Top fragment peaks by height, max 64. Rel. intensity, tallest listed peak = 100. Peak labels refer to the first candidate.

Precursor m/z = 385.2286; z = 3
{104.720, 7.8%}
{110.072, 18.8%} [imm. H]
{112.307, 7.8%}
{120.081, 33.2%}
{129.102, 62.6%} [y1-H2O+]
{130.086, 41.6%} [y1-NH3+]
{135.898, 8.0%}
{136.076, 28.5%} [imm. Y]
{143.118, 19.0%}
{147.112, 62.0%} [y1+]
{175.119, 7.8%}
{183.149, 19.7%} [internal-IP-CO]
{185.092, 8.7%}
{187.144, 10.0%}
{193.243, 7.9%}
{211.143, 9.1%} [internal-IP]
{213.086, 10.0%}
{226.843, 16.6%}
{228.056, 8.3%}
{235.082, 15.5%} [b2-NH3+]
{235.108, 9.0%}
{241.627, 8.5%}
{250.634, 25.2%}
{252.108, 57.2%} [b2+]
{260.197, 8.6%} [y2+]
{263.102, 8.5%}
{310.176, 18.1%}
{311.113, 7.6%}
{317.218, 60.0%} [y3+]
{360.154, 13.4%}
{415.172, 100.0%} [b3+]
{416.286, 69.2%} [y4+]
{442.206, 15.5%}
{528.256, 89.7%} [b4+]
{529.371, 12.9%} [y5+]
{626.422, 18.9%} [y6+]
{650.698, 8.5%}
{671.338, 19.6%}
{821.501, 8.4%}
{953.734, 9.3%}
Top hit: NHYIPLVGIK - firm
Modifications: none
Chemical formula: C55H88N14O13
Neutral mass: 1152.664 Da
Residues the ladder does not order: N1-H2

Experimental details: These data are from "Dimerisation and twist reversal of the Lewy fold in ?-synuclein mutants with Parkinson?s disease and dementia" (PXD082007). Sample: Homo sapiens. Recorded for this sample: material: brain; extract: sarkosyl-insoluble fraction; clinical group: Parkinson's disease; method: label-free LC-MS/MS, Q Exactive Plus. enzyme=trypsin. Fragmentation: HCD.